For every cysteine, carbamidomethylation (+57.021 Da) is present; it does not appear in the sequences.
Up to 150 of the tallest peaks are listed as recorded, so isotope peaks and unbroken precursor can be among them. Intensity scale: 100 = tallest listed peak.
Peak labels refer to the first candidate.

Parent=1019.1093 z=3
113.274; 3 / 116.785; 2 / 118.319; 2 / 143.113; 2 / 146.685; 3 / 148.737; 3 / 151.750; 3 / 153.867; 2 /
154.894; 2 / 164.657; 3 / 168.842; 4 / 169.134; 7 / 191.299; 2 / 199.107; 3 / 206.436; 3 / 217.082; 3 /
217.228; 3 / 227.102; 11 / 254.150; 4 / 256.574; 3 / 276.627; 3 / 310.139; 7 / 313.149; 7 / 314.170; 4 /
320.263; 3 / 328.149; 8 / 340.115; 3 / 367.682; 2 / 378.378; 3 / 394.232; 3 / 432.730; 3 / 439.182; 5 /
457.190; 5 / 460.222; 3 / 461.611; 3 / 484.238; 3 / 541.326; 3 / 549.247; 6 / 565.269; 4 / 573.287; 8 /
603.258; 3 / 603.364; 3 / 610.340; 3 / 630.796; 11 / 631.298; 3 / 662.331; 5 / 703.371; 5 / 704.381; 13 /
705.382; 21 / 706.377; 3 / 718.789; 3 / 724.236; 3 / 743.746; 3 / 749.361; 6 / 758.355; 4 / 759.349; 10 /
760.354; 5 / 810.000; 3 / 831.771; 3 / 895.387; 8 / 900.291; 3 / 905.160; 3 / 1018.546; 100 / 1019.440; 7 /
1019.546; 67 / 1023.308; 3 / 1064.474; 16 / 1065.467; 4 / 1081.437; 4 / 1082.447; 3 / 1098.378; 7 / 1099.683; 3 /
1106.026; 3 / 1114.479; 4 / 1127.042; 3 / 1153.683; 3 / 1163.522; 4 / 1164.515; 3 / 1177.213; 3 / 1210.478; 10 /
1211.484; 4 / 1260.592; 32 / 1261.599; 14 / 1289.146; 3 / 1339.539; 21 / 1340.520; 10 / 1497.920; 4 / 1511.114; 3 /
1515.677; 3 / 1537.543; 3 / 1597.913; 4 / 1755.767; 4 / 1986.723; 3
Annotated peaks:
254.15 → internal-PVG
310.14 → internal-PET-H2O
328.15 → internal-PET
439.18 → b8-H2O²⁺
457.19 → internal-EPET
549.25 → y5
565.27 → b5
630.80 → y12²⁺
631.30 → y12²⁺ M+1
662.33 → y6
718.79 → b13²⁺
749.36 → y7
895.39 → b8
1064.47 → y10
1081.44 → b10
1082.45 → b10 M+1
1163.52 → y11
1210.48 → b11
1211.48 → b11 M+1
1260.59 → y12
1261.60 → y12 M+1
1339.54 → b12
Leading candidate: LQGEHSQN[+0.9840]GEEEPETEPVGEESISDAEK
Assignment confidence: good
Other contenders: LQGEHSQ[+0.9840]NGEEEPETEPVGEESISDAEK - speculative
Modifications: deamidation on N8 | Elemental formula: C124H191N33O57 | Calculated mass: 3054.3062 Da | Mass error: -0.0 ppm | Cleavages seen: 12 of 27 | From protein: RILP-like protein 1 (RILPL1, Q5EBL4) | Position in protein: 254-281 | Neutral mass: 3054.306 Da

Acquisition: Biological source: Homo sapiens. Recorded for this sample: clinical group: histologically normal; time: adult; material: spinal cord; extract: basic reversed-phase peptide fractionation; method: basic reversed-phase fractionation, LTQ Orbitrap Elite; fraction: 08. Proteins were proteolysed with trypsin. Fragmented using HCD.